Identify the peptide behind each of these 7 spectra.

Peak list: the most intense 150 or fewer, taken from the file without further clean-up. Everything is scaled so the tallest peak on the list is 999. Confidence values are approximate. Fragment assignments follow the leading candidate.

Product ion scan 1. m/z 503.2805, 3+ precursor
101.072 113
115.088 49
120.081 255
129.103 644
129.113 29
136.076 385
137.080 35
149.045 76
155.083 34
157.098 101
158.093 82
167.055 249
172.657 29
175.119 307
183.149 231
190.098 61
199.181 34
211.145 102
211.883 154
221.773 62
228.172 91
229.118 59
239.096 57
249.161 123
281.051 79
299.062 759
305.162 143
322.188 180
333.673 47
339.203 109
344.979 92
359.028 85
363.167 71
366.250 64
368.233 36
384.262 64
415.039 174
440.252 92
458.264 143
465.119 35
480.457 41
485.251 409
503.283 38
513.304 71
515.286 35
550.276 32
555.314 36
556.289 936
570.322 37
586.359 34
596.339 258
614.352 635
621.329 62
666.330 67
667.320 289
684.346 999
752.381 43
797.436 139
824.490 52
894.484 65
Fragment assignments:
* 175.119 = y1 +R
* 322.188 = y2 +F
* 485.251 = y3 +Y
* 556.289 = y4 +A
* 684.346 = y5 +Q
* 797.436 = y6 +L
* 894.484 = y7 +P
* 157.098 = b2 +GV
* 384.262 = b4 +KV
* 513.304 = b5 +E
* 614.352 = b6 +T
* 824.490 = b8 +PL
* 158.093 = y1-NH3
* 305.162 = y2-NH3
* 667.320 = y5-NH3
* 366.250 = b4-H2O
* 596.339 = b6-H2O
* 129.103 = a2
* 586.359 = a6
* 503.283 = parent^3+
* 183.149 = int PL-CO
* 211.145 = int PL
* 228.172 = int VK
* 229.118 = int VE
* 339.203 = int PLQ
* 363.167 = int QAY
* 440.252 = int TPLQ
* 458.264 = int KVET
* 101.072 = immonium Q
* 120.081 = immonium F
* 129.113 = immonium R
* 136.076 = immonium Y
* 137.080 = immonium Y iso1
Proposed sequence: GVKVETPLQAYFR 99%
Formula: C70H110N18O19; Bond coverage: 10 of 12; Measured neutral mass: 1506.820 Da

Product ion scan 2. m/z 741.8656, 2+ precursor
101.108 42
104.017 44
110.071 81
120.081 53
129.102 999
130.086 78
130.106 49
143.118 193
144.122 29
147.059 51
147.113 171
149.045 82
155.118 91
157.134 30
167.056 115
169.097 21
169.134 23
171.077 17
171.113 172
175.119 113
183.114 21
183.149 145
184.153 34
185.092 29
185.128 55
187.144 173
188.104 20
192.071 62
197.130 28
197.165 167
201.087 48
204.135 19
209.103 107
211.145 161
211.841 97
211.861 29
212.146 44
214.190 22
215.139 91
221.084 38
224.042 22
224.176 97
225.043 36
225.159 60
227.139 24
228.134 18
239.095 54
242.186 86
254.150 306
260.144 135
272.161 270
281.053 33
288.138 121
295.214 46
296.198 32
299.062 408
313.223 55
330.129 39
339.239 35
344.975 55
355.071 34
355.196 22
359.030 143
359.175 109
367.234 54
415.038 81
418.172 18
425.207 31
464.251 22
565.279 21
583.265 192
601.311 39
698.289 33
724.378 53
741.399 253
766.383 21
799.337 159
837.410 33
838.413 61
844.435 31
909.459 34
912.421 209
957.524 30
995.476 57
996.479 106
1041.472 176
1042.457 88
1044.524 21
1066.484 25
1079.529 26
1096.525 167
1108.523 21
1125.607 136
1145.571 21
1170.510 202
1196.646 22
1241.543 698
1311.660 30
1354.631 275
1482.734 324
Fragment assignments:
* 175.119 = y1 +R
* 583.265 = y4 +C[+71.0371]SF
* 698.289 = y5 +D
* 799.337 = y6 +T
* 912.421 = y7 +L
* 1041.472 = y8 +E
* 1170.510 = y9 +E
* 1241.543 = y10 +A
* 1354.631 = y11 +L
* 242.186 = b2 +KL
* 313.223 = b3 +A
* 224.176 = b2-H2O
* 225.159 = b2-NH3
* 295.214 = b3-H2O
* 296.198 = b3-NH3
* 101.108 = a1
* 214.190 = a2
* 330.129 = int AEE
* 120.081 = immonium F
Proposed sequence: KLAEELTDC[+71.0371]SFR 90%
Measured neutral mass: 1481.717 Da

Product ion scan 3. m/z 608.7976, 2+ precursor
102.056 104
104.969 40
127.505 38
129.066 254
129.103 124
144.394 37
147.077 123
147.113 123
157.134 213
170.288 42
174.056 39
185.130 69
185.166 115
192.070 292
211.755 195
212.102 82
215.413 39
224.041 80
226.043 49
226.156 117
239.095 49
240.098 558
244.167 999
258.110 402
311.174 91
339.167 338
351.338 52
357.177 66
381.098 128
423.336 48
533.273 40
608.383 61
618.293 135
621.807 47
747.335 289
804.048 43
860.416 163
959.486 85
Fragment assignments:
* 147.113 = y1 +K
* 244.167 = y2 +P
* 618.293 = y6
* 747.335 = y7 +E
* 860.416 = y8 +I
* 959.486 = y9 +V
* 258.110 = b2 +EQ
* 357.177 = b3 +V
* 129.103 = y1-H2O
* 226.156 = y2-H2O
* 240.098 = b2-H2O
* 339.167 = b3-H2O
* 102.056 = a1
Proposed sequence: EQVIEAMGDPK 99%
Formula: C51H85N13O19S; Bond coverage: 6 of 10; Measured neutral mass: 1215.581 Da

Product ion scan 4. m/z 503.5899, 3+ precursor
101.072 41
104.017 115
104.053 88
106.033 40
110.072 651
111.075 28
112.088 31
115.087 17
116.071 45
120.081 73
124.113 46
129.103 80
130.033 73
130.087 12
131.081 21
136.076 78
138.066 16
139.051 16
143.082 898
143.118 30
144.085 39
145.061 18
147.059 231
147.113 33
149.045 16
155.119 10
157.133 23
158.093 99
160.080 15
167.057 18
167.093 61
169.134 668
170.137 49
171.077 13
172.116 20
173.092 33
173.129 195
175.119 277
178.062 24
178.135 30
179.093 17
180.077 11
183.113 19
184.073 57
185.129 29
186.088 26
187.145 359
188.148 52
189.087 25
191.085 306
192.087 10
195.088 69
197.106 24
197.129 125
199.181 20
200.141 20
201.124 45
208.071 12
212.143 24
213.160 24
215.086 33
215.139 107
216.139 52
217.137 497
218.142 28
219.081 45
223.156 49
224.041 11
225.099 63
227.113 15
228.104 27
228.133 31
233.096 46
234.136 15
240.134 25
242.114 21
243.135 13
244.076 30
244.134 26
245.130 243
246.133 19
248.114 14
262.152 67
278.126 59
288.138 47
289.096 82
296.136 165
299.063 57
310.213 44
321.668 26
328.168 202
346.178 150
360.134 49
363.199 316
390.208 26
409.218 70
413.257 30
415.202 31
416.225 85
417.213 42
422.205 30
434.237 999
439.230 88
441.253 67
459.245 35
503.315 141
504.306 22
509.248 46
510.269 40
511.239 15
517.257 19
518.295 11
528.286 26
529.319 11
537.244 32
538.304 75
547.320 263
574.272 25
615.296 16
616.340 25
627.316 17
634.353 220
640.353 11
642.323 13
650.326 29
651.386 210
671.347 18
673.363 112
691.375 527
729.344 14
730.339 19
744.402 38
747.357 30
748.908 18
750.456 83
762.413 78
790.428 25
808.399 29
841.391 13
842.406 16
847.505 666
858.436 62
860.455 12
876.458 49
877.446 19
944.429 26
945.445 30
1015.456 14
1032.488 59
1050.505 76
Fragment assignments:
* 175.119 = y1 +R
* 262.152 = y2 +S
* 363.199 = y3 +T
* 434.237 = y4 +A
* 547.320 = y5 +I
* 634.353 = y6 +S
* 691.375 = y7 +G
* 762.413 = y8 +A
* 876.458 = y9 +N
* 1050.505 = y10 +C[+71.0371]
* 245.130 = b2 +IM
* 346.178 = b3 +T
* 747.357 = b6 +IC[+71.0371]N
* 158.093 = y1-NH3
* 416.225 = y4-H2O
* 417.213 = y4-NH3
* 616.340 = y6-H2O
* 673.363 = y7-H2O
* 744.402 = y8-H2O
* 1032.488 = y10-H2O
* 328.168 = b3-H2O
* 441.253 = b4-H2O
* 615.296 = b5-H2O
* 729.344 = b6-H2O
* 944.429 = b9-H2O
* 217.137 = a2
* 360.134 = int C[+71.0371]NA
* 104.053 = immonium M
* 112.088 = immonium R-NH3
* 218.142 = a2 iso1
* 246.133 = b2 iso1
Proposed sequence: IMTIC[+71.0371]NAGSIATSR 90%
Measured neutral mass: 1507.748 Da

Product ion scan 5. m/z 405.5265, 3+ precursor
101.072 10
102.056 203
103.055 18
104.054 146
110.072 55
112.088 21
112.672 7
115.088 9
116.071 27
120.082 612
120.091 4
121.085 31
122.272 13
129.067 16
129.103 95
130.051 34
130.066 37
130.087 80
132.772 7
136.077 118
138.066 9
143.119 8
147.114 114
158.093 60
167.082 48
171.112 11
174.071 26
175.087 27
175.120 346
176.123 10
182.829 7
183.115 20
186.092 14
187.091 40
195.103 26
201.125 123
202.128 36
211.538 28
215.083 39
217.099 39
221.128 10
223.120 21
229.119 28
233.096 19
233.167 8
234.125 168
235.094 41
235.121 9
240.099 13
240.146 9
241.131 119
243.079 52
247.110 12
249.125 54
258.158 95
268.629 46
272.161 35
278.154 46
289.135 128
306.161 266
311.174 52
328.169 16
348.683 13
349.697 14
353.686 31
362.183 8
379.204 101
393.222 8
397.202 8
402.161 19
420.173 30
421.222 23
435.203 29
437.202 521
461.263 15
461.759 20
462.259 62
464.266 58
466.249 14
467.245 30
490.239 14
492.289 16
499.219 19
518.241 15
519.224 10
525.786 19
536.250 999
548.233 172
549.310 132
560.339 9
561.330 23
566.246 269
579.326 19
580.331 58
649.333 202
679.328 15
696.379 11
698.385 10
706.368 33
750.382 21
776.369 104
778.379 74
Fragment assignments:
* 175.120 = y1 +R
* 306.161 = y2 +M
* 437.202 = y3 +M
* 566.246 = y4 +E
* 679.328 = y5 +L
* 258.158 = b2 +TR
* 421.222 = b3 +Y
* 536.250 = b4 +D
* 268.629 = b4^2+
* 649.333 = b5 +L
* 778.379 = b6 +E
* 158.093 = y1-NH3
* 289.135 = y2-NH3
* 420.173 = y3-NH3
* 548.233 = y4-H2O
* 240.146 = b2-H2O
* 241.131 = b2-NH3
* 518.241 = b4-H2O
* 519.224 = b4-NH3
* 750.382 = a6
* 201.125 = int DL-CO
* 229.119 = int DL
* 435.203 = int RYD
* 102.056 = immonium E
* 104.054 = immonium M
* 112.088 = immonium R-NH3
* 136.077 = immonium Y
* 176.123 = y1 iso1
* 202.128 = int DL-CO iso1
Proposed sequence: TRYDLEMMR 99%
Formula: C50H83N15O16S2; Bond coverage: 7 of 8; Measured neutral mass: 1213.558 Da

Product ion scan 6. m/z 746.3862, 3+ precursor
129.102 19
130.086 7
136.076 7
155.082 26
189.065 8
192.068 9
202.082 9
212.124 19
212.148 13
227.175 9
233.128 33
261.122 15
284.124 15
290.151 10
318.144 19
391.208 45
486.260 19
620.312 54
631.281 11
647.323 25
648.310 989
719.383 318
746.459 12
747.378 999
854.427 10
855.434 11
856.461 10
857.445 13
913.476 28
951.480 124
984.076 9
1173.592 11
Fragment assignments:
* 854.427 = y8
* 951.480 = y9 +P
* 856.461 = b8
* 913.476 = b9 +G
* 1173.592 = b11 +PY
* 129.102 = y1-H2O
* 130.086 = y1-NH3
* 136.076 = immonium Y
* 855.434 = y8 iso1
Proposed sequence: KADQAQTLGPYIPGEYTVSAK 90%
Formula: C100H157N25O33; Bond coverage: 5 of 20; Measured neutral mass: 2236.137 Da

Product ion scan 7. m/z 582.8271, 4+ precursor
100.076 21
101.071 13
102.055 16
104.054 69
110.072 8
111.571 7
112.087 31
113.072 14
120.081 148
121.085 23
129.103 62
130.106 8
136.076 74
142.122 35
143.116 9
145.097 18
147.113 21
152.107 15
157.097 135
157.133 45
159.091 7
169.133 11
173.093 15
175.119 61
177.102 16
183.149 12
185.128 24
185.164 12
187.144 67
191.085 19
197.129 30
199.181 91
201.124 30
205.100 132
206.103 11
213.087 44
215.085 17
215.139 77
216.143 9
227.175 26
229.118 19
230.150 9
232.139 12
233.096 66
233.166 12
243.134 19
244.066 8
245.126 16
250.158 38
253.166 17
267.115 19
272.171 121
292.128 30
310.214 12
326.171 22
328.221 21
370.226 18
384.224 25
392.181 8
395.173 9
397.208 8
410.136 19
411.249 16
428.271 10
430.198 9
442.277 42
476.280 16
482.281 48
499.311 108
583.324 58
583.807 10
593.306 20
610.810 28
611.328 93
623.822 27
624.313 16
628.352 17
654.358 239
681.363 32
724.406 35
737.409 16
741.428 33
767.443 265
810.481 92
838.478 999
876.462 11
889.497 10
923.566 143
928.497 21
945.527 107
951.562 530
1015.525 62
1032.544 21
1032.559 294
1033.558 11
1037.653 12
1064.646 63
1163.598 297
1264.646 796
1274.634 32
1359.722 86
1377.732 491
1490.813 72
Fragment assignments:
* 175.119 = y1 +R
* 272.171 = y2 +P
* 428.271 = y3 +R
* 499.311 = y4 +A
* 250.158 = y4^2+
* 628.352 = y5 +E
* 945.527 = y8 +GFL
* 1032.559 = y9 +S
* 1163.598 = y10 +M
* 1264.646 = y11 +T
* 1377.732 = y12 +L
* 1490.813 = y13 +I
* 173.093 = b2 +AT
* 442.277 = b4 +LR
* 654.358 = b6 +PD
* 767.443 = b7 +L
* 384.224 = b7^2+
* 838.478 = b8 +A
* 951.562 = b9 +I
* 476.280 = b9^2+
* 1064.646 = b10 +L
* 411.249 = y3-NH3
* 482.281 = y4-NH3
* 611.328 = y5-NH3
* 724.406 = y6-NH3
* 928.497 = y8-NH3
* 1015.525 = y9-NH3
* 623.822 = y11-H2O^2+
* 624.313 = y11-NH3^2+
* 1359.722 = y12-H2O
* 145.097 = a2
* 810.481 = a8
* 923.566 = a9
* 157.133 = int LA-CO
* 185.128 = int LA
* 187.144 = int TL-CO
* 197.129 = int TL-H2O
* 199.181 = int IL-CO
* 201.124 = int DL-CO
* 205.100 = int TM-CO
* 213.087 = int PD
* 215.085 = int TM-H2O
* 215.139 = int TL
* 227.175 = int IL
* 229.118 = int DL
* 233.096 = int TM
* 243.134 = int LE
* 292.128 = int SGF
* 310.214 = int ILT-H2O
* 326.171 = int PDL
* 328.221 = int ILT
* 397.208 = int PDLA
* 102.055 = immonium E
* 104.054 = immonium M
* 112.087 = immonium R-NH3
* 120.081 = immonium F
* 121.085 = immonium F iso1
* 206.103 = int TM-CO iso1
* 216.143 = int TL iso1
* 1033.558 = y9 iso1
Proposed sequence: ATLRPDLAILTMSGFLEARPR 99%
Formula: C103H174N30O29S; Bond coverage: 15 of 20; Measured neutral mass: 2327.279 Da

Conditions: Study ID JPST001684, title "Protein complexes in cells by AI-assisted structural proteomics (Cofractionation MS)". Species: Bacillus subtilis subsp. subtilis str. 168. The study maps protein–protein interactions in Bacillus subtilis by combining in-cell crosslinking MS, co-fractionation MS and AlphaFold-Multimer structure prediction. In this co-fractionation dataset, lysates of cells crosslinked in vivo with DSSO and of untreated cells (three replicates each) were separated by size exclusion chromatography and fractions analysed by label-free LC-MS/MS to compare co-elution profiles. Protease used: trypsin. Tandem mass spectra were obtained on Q Exactive.